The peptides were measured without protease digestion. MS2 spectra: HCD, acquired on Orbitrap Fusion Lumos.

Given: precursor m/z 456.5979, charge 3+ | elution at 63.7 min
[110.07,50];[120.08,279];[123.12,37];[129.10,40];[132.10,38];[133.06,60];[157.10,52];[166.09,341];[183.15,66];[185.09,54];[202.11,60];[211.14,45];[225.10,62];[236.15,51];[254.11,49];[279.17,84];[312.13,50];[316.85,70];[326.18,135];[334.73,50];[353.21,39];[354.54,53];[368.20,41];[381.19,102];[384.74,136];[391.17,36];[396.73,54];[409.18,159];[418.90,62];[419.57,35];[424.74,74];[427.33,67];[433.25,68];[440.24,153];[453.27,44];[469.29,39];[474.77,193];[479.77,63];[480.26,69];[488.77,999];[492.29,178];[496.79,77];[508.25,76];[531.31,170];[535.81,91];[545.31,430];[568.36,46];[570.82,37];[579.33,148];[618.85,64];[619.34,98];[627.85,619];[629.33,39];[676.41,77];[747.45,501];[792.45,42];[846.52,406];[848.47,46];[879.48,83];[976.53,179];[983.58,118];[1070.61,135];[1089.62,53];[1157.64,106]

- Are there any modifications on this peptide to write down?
  None to report.

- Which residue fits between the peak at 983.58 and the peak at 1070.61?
  They sit 87.03 apart, and that matches serine (S) (residue mass 87.03).

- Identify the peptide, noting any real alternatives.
  LPSSHVARLQIF (98%)

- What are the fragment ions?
  - immonium H, 110.07
- immonium F, 120.08
- PS-CO internal, 157.10
- y(1), 166.09
- a(2), 183.15
- PS internal, 185.09
- b(2), 211.14
- SH internal, 225.10
- y(2), 279.17
- SSH internal, 312.13
- PSSH internal, 409.18
- y(11)+++, 418.90
- b(8)++, 424.74
- ARLQ internal, 469.29
- y(8)++, 492.29
- PSSHV internal, 508.25
- y(9)++, 535.81
- b(10)++, 545.31
- y(10)++, 579.33
- y(11)-H2O++, 618.85
- y(11)-NH3++, 619.34
- y(11)++, 627.85
- y(5), 676.41
- y(6), 747.45
- y(7), 846.52
- b(8), 848.47
- y(8), 983.58
- y(9), 1070.61
- b(10), 1089.62
- y(10), 1157.64